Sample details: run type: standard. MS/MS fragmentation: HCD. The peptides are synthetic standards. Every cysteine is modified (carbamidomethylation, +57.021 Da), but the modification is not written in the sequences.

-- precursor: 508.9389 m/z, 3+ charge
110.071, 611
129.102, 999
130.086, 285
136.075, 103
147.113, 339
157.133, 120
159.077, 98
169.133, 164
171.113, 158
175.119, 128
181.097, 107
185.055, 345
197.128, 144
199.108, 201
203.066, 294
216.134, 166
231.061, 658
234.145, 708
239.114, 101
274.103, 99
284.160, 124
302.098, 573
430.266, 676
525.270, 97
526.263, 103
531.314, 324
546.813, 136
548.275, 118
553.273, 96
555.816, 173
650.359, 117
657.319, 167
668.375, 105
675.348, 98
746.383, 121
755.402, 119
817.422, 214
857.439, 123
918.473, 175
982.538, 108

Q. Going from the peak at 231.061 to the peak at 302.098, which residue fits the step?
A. Spacing 71.037 -> alanine (A), residue mass 71.037.

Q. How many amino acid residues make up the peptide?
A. It contains 14 residues.

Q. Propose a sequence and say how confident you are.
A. DDALKNLSHTPVSK
Confidence in the match: 0.99

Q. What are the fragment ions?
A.
129.102,y1-18
234.145,y2
430.266,y4
231.061,b2
110.071,immonium H
302.098,b3
147.113,y1
531.314,y5
203.066,a2
130.086,y1-17
199.108,TP internal
555.816,y10(2+)
657.319,b6
216.134,y2-18
169.133,PV-28 internal
171.113,TP-28 internal
197.128,PV internal
546.813,y10-18(2+)
284.160,PVS internal
857.439,b8
755.402,y7
548.275,b10(2+)
650.359,y6-18
982.538,y9
181.097,TP-18 internal
668.375,y6
239.114,HT internal
274.103,a3
525.270,b5-18

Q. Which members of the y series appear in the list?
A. y1, y2, y4, y5, y6, y7, y9 and y10.

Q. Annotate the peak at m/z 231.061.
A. The signal at m/z 231.061 corresponds to b2, namely the first 2 residues (DD), charge 1+.

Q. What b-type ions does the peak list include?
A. b2, b3, b6, b8 and b10.